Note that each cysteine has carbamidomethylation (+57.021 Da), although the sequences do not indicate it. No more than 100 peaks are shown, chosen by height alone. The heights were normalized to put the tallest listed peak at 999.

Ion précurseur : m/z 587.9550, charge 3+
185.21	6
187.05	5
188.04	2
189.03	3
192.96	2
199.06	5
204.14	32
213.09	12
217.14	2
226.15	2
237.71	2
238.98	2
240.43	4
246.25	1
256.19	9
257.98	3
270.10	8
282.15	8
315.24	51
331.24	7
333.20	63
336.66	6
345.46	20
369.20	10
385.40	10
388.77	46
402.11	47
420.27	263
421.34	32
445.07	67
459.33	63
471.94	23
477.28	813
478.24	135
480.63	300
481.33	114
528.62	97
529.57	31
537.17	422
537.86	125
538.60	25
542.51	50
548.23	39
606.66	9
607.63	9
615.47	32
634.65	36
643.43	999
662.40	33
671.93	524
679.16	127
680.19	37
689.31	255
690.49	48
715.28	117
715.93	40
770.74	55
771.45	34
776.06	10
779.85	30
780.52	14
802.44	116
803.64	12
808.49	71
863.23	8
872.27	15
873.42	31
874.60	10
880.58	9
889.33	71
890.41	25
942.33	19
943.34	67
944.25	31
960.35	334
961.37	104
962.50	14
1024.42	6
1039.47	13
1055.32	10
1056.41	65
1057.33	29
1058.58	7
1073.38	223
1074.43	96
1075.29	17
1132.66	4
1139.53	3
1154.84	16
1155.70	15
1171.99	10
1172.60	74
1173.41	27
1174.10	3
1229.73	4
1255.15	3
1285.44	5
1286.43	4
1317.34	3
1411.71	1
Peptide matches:
1. NM[+15.9949]DGNMPLALVIGSEGK (0.70)
2. NMDGNM[+15.9949]PLALVIGSEGK (0.30)
The site of the modification is ambiguous.
Source protein: Putative TrmH family tRNA/rRNA methyltransferase YacO (yacO, Q06753) | Protein positions: 186-202 | Neutral mass: 1760.843 Da
Peak labels, taking the likeliest candidate: y2 at 204.14 | y3 at 333.20 | y4 at 420.27 | y5 at 477.28 | y7 at 689.31 | y8 at 802.44 | y9 at 873.42 | y11++ at 542.51 | b5 at 548.23 | b6 at 679.16 | b8 at 889.33 | b8++ at 445.07 | b9 at 960.35 | b9++ at 480.63 | b10 at 1073.38 | b10++ at 537.17 | b11 at 1172.60 | b12++ at 643.43 | b13++ at 671.93 | b14++ at 715.28 | b15++ at 779.85 | b16++ at 808.49 | b9-NH3 at 943.34 | b10-NH3 at 1056.41 | b10-H2O++ or b10-NH3++ at 528.62 | y4 isotope at 421.34 | y5 isotope at 478.24 | b6 isotope at 680.19 | y7 isotope at 690.49 | y9 isotope at 874.60 | b8 isotope at 890.41 | b9-NH3 isotope at 944.25 | b9 isotope at 961.37 | b10-NH3 isotope at 1057.33 | b10 isotope at 1074.43 | b11 isotope at 1173.41

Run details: The biological source of the sample is Bacillus subtilis subsp. subtilis str. 168. Experimental condition: strain: 168; material: cells; medium: LB; extract: anti-FLAG affinity pull-down, in-gel tryptic digest. Protein digestion was performed with trypsin. Instrument: Q Exactive Plus. Fragments were measured at unit resolution, so match them within 0.5 m/z.